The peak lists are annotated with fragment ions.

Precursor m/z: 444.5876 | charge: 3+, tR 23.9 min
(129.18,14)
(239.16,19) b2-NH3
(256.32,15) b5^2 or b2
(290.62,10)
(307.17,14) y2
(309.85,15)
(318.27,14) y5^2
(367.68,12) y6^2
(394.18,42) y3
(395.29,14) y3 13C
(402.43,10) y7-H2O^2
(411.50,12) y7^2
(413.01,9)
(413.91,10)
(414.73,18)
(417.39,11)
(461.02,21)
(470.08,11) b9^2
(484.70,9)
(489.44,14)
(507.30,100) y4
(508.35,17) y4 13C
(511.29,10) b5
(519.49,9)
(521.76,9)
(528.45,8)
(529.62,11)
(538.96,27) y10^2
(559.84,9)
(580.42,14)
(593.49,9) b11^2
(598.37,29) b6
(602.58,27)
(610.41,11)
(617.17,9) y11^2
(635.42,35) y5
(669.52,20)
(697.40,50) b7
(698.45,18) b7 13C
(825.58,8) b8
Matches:
1. VRPGTSVKISC[Carbamidomethyl]K - leaning, 80%
2. VRPGTSVKLSC[Carbamidomethyl]K - doubtful, 20%
Leucine and isoleucine cannot be told apart here.
Observed mass: 1330.741 Da

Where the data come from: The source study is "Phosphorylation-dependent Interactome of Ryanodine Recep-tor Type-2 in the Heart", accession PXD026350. The sample was obtained from Mus musculus. Enzymatic digestion was performed using trypsin. Setup: LTQ Orbitrap Discovery, CID. The fragment scans are low resolution (about ±0.5 m/z).